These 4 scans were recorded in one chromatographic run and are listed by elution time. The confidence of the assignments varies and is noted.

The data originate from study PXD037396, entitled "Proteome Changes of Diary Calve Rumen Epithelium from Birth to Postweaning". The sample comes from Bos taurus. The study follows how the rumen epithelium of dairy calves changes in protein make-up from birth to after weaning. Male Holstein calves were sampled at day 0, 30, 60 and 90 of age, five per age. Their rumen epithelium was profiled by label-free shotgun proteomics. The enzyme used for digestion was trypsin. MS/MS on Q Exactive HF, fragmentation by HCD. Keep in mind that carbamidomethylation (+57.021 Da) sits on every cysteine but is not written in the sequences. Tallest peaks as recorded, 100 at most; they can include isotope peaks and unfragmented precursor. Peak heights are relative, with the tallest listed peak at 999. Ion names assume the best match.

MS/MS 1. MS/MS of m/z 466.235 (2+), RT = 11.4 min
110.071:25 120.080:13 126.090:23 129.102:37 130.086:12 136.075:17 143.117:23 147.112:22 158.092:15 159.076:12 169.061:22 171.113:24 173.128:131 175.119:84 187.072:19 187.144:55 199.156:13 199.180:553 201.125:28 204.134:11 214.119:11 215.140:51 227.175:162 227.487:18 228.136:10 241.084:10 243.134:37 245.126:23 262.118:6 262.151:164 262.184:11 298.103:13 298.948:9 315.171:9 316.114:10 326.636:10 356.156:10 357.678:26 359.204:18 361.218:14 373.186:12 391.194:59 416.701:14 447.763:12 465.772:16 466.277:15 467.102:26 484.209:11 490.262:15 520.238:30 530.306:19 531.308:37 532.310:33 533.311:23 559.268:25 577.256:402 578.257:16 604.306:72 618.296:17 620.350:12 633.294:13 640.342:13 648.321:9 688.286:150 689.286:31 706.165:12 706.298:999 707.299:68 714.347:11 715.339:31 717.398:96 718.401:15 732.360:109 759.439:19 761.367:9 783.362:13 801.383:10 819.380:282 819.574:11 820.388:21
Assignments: no assignments
Suggested sequence: no confident match

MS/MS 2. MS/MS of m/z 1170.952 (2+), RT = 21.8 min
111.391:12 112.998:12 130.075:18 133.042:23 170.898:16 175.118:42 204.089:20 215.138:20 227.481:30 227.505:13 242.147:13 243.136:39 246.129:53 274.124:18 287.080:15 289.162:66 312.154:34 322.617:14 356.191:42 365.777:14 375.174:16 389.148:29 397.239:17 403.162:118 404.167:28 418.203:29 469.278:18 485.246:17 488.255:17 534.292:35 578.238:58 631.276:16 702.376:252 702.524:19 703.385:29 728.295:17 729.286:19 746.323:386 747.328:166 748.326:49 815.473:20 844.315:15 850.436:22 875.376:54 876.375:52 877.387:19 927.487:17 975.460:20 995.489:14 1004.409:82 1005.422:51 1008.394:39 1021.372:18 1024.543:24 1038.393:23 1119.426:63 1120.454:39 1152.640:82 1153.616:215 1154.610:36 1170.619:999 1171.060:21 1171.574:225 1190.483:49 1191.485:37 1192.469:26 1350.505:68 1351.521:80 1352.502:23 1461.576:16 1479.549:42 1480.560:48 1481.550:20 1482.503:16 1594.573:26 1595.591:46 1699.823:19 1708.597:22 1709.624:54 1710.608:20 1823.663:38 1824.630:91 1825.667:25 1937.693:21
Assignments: no assignments
Suggested sequence: unknown

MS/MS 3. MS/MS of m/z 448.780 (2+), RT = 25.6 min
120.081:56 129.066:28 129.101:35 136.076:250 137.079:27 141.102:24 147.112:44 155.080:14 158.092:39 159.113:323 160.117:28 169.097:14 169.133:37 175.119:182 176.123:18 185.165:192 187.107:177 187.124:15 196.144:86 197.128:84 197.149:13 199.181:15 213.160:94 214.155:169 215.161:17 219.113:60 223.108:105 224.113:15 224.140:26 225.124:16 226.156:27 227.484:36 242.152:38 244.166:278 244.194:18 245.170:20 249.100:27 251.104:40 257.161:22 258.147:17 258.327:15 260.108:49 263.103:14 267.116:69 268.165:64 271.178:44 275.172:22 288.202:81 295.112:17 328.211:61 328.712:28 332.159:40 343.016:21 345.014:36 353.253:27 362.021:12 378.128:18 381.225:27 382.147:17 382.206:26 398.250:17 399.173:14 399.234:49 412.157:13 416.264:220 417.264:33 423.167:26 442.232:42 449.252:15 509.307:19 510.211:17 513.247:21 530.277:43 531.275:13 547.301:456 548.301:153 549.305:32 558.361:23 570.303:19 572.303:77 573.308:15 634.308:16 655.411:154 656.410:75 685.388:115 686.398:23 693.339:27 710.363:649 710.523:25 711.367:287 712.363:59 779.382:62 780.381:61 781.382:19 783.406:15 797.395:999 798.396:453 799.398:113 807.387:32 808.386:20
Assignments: 147.11 = y1+ +K, 275.17 = y2+ +Q, 558.36 = y5+ +GLI, 655.41 = y6+ +P, 328.21 = y6++, 242.15 = b2+ +QI, 509.31 = b5+ +PGL, 129.10 = y1-H2O+, 257.16 = y2-H2O+, 258.15 = y2-NH3+, 224.14 = b2-H2O+, 225.12 = b2-NH3+, 214.16 = a2+, 215.16 = a2+ M+1, 328.71 = y6++ M+1, 656.41 = y6+ M+1
Suggested sequence: QIPGLIQK (prob. 70%) or something else (prob. 30%)

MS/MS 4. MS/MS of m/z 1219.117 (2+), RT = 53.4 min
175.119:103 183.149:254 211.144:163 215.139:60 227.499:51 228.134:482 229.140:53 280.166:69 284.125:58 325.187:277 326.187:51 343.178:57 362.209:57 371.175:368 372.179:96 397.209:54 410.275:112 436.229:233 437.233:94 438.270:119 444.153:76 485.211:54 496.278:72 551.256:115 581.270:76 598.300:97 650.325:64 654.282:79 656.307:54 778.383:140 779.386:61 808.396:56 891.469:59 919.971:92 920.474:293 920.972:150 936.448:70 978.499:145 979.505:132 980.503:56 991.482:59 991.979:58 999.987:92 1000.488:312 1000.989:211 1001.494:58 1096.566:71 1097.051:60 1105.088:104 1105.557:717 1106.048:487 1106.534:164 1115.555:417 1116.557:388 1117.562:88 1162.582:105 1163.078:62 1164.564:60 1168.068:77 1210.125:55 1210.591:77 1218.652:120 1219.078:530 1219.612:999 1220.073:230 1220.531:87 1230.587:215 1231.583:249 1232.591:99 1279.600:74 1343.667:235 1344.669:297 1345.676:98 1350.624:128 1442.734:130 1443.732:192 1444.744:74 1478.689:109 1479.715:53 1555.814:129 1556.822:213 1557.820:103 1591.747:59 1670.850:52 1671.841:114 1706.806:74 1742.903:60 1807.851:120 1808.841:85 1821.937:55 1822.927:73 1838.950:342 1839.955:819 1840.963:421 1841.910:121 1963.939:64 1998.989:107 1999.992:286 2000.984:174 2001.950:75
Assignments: no assignments
Suggested sequence: unknown
Several fragments fit a peptide of similar m/z: INPICPADLVIDHSIQVDFNR, charge 2, m/z 1218.62; its peaks: 175.12 = y1+, 228.13 = b2+, 325.19 = b3+, 436.23 = y3+, 438.27 = b4+, 551.26 = y4+, 598.30 = b5+, 650.33 = y5+, 778.38 = y6+, 891.47 = y7+, 978.50 = y8+, 1115.56 = y9+, 1230.59 = y10+, 1343.67 = y11+, 1442.73 = y12+, 1555.81 = y13+, 1670.85 = y14+, 1838.95 = y16+